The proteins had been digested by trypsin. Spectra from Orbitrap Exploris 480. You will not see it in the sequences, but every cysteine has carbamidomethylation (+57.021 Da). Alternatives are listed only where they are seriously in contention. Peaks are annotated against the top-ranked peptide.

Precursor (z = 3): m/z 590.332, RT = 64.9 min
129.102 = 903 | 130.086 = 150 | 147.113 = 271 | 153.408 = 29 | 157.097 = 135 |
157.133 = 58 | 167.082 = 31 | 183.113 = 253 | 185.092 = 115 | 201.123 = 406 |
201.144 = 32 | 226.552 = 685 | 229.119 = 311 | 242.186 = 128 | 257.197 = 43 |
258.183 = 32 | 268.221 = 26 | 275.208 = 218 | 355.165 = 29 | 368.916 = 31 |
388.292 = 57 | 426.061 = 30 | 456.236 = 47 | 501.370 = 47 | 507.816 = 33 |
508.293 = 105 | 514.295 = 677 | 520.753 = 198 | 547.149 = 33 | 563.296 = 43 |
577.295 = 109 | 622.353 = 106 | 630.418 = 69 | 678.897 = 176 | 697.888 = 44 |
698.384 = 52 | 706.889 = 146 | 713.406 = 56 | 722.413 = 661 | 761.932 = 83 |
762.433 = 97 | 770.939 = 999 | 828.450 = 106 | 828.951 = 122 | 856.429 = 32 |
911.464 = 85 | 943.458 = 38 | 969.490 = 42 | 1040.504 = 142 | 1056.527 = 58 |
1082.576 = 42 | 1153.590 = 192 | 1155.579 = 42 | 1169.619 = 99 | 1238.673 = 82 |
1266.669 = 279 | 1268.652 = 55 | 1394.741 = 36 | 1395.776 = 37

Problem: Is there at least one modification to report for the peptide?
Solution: Nope.

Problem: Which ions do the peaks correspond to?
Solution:
* 147.113 = y1 +K
* 275.208 = y2 +K
* 388.292 = y3 +L
* 501.370 = y4 +I
* 630.418 = y5 +E
* 507.816 = y8++ +RLD
* 622.353 = y10++ +ND
* 678.897 = y11++ +I
* 722.413 = y12++ +S
* 770.939 = y13++ +P
* 514.295 = y13+++
* 828.450 = y14++ +D
* 229.119 = b2 +LD
* 911.464 = b8
* 456.236 = b8++
* 129.102 = y1-H2O
* 130.086 = y1-NH3
* 257.197 = y2-H2O
* 258.183 = y2-NH3
* 713.406 = y12-H2O++
* 761.932 = y13-H2O++
* 762.433 = y13-NH3++
* 201.123 = a2
* 157.097 = PS-CO internal
* 167.082 = PS-H2O internal
* 185.092 = PS internal
* 242.186 = LK internal
* 828.951 = y14++ isotope

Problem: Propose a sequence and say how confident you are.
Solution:
1. LDPSINDRLDEILKK | firm